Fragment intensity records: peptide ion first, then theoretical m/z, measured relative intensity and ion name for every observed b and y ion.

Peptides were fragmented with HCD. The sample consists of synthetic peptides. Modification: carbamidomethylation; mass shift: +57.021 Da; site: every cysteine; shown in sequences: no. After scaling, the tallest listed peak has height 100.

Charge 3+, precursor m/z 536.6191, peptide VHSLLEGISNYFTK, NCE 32
147.113		13.3 "y1"
237.135		22.1 "b2"
248.160		27.3 "y2"
324.167		17.4 "b3"
368.703		3.9 "b7^2+"
380.187		2.9 "y6^2+"
395.229		20.4 "y3"
437.251		21.5 "b4"
550.335		30.0 "b5"
558.292		21.7 "y4"
672.335		19.8 "y5"
679.377		10.0 "b6"
736.399		58.6 "b7"
759.367		100.0 "y6"
849.483		5.2 "b8"
872.451		5.8 "y7"
929.473		15.5 "y8"
936.515		1.3 "b9"
1050.558		1.3 "b10"
1058.515		1.9 "y9"

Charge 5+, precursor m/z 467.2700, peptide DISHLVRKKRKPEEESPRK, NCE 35
147.113		6.4 "y1"
200.637		9.0 "y3^2+"
227.108		1.1 "b4^2+"
229.118		22.4 "b2"
244.153		24.5 "y4^2+"
303.214		2.3 "y2"
308.674		4.4 "y5^2+"
316.150		1.6 "b3"
373.196		2.5 "y6^2+"
400.267		29.9 "y3"
453.209		1.2 "b4"
454.621		2.2 "b11^3+"
487.299		19.4 "y4"
504.627		2.2 "y12^3+"
556.660		2.1 "y13^3+"
573.000		6.6 "b14^3+"
589.683		17.2 "y14^3+"
616.015		7.7 "b15^3+"
616.341		15.8 "y5"
627.378		100.0 "y15^3+"
673.064		8.0 "y16^3+"
692.389		2.7 "y11^2+"
702.075		4.7 "y17^3+"
756.436		2.4 "y12^2+"

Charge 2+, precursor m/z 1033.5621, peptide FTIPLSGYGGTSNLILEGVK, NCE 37
147.113		35.2 "y1"
246.181		8.5 "y2"
249.123		52.6 "b2"
303.203		58.1 "y3"
362.207		4.1 "b3"
432.245		51.2 "y4"
459.260		6.5 "b4"
545.329		100.0 "y5"
565.824		2.4 "y11^2+"
658.413		43.2 "y6"
771.497		15.2 "y7"
852.962		5.2 "y17^2+"
885.540		14.4 "y8"
972.572		24.8 "y9"
1073.620		10.0 "y10"
1130.642		24.5 "y11"
1187.663		68.6 "y12"
1350.726		10.9 "y13"
1407.748		22.1 "y14"
1494.780		38.2 "y15"
1607.864		7.0 "y16"
1704.917		15.0 "y17"

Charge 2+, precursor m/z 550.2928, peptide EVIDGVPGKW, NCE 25
205.097		4.9 "y1"
229.118		29.3 "b2"
333.192		2.7 "y2"
342.202		3.4 "b3"
390.214		3.1 "y3"
436.237		5.4 "y8^2+"
457.229		2.7 "b4"
485.771		0.4 "y9^2+"
487.266		100.0 "y4"
514.251		4.2 "b5"
586.335		4.3 "y5"
613.319		8.3 "b6"
643.356		14.5 "y6"
710.372		0.3 "b7"
758.383		32.0 "y7"
871.467		31.5 "y8"
895.488		0.6 "b9"
970.536		0.6 "y9"

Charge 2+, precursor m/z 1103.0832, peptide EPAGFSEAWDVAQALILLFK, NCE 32
147.113		27.8 "y1"
227.103		11.2 "b2"
294.181		72.3 "y2"
298.140		6.0 "b3"
355.161		11.6 "b4"
407.265		68.1 "y3"
502.230		31.5 "b5"
520.349		100.0 "y4"
558.363		1.4 "y10^2+"
589.262		19.2 "b6"
633.433		49.6 "y5"
718.304		14.6 "b7"
746.517		29.9 "y6"
789.341		28.6 "b8"
817.555		33.4 "y7"
945.613		26.9 "y8"
975.421		10.7 "b9"
1016.650		70.7 "y9"
1038.562		7.8 "y19^2+"
1090.448		10.0 "b10"
1115.719		33.6 "y10"
1189.516		10.2 "b11"
1230.746		70.3 "y11"
1260.553		8.8 "b12"
1416.825		60.4 "y12"
1459.649		4.7 "b14"
1487.862		36.1 "y13"
1572.733		2.5 "b15"
1616.905		13.0 "y14"
1703.937		21.5 "y15"

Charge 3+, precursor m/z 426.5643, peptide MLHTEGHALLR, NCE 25
175.119		7.6 "y1"
236.666		0.6 "y4^2+"
245.132		11.2 "b2"
288.203		6.6 "y2"
305.195		7.8 "y5^2+"
333.706		15.8 "y6^2+"
382.191		13.9 "b3"
398.227		5.4 "y7^2+"
401.287		22.3 "y3"
403.684		18.0 "b7^2+"
439.203		5.7 "b8^2+"
448.751		49.7 "y8^2+"
472.324		49.3 "y4"
483.238		1.1 "b4"
495.745		1.3 "b9^2+"
517.281		100.0 "y9^2+"
573.823		20.6 "y10^2+"
609.383		2.4 "y5"
612.281		1.9 "b5"
666.405		10.4 "y6"
669.302		4.3 "b6"
795.447		12.2 "y7"
806.361		0.7 "b7"
896.495		18.3 "y8"

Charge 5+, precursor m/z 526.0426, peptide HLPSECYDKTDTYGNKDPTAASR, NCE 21
167.098		6.5 "y3^2+"
175.119		2.3 "y1"
202.616		7.7 "y4^2+"
251.150		25.7 "b2"
262.151		14.8 "y2"
282.642		2.3 "b5^2+"
301.666		3.6 "y6^2+"
333.188		38.3 "y3"
359.180		2.4 "y7^2+"
362.658		3.9 "b6^2+"
393.863		8.9 "y11^3+"
404.225		75.8 "y4"
423.227		4.0 "y8^2+"
427.546		2.9 "y12^3+"
435.235		10.1 "b4"
480.249		8.9 "y9^2+"
505.273		8.2 "y5"
508.760		100.0 "y10^2+"
564.278		17.6 "b5"
580.611		15.9 "y16^3+"
590.291		34.4 "y11^2+"
602.326		13.1 "y6"
634.966		29.7 "y17^3+"
640.815		4.0 "y12^2+"
673.788		24.0 "b11^2+"
675.627		40.4 "b17^3+"
688.309		32.9 "y18^3+"
707.978		14.8 "b18^3+"
717.353		5.5 "y7"
724.308		63.7 "b6"
724.312		63.7 "b12^2+"
741.660		10.2 "b19^3+"
765.339		6.0 "b20^3+"
1002.399		3.5 "b8"

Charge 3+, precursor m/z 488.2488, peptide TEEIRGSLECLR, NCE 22
175.119		0.6 "y1"
224.620		0.2 "y3^2+"
231.098		17.4 "b2"
288.203		0.5 "y2"
289.142		0.4 "y4^2+"
315.166		0.7 "b5^2+"
343.677		0.1 "b6^2+"
345.684		0.8 "y5^2+"
360.140		1.9 "b3"
387.193		1.1 "b7^2+"
443.735		0.6 "b8^2+"
448.234		3.0 "y3"
495.761		3.4 "y8^2+"
508.256		0.7 "b9^2+"
552.303		12.3 "y9^2+"
577.276		4.4 "y4"
588.272		0.2 "b10^2+"
616.824		100.0 "y10^2+"
681.346		21.8 "y11^2+"
686.347		0.4 "b6"
690.360		1.1 "y5"
773.379		1.0 "b7"
777.392		0.1 "y6"
834.414		0.5 "y7"
886.463		0.5 "b8"
1015.505		0.1 "b9"

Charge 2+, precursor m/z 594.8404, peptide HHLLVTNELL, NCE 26
132.102		9.9 "y1"
245.186		19.6 "y2"
275.125		7.6 "b2"
388.209		4.1 "b3"
408.230		11.8 "b7^2+"
472.751		100.0 "b8^2+"
501.293		11.0 "b4"
529.293		14.5 "b9^2+"
589.319		2.3 "y5"
600.362		30.3 "b5"
688.388		1.3 "y6"
701.409		11.7 "b6"
815.452		14.2 "b7"
944.495		92.8 "b8"
1057.579		12.1 "b9"

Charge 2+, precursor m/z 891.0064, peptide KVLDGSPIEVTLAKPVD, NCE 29
134.045		0.3 "y1"
228.171		7.4 "b2"
233.113		5.3 "y2"
330.166		100.0 "y3"
341.255		8.3 "b3"
405.740		0.9 "b8^2+"
456.282		19.7 "b4"
458.261		26.1 "y4"
470.261		4.1 "b9^2+"
513.303		2.3 "b5"
519.795		3.9 "b10^2+"
529.298		9.6 "y5"
570.319		7.5 "b11^2+"
591.342		1.9 "y11^2+"
600.335		17.7 "b6"
626.861		1.6 "b12^2+"
642.382		5.2 "y6"
662.380		1.6 "b13^2+"
697.388		1.1 "b7"
726.427		1.3 "b14^2+"
743.430		7.7 "y7"
774.953		6.4 "b15^2+"
777.425		0.9 "y15^2+"
810.472		10.1 "b8"
824.488		5.5 "b16^2+"
842.498		3.2 "y8"
939.515		11.8 "b9"
971.541		2.6 "y9"
1038.583		12.7 "b10"
1139.631		9.0 "b11"
1181.678		12.2 "y11"
1252.715		10.5 "b12"
1268.710		1.1 "y12"
1323.752		16.3 "b13"
1325.731		4.6 "y13"
1440.758		1.7 "y14"
1451.847		3.9 "b14"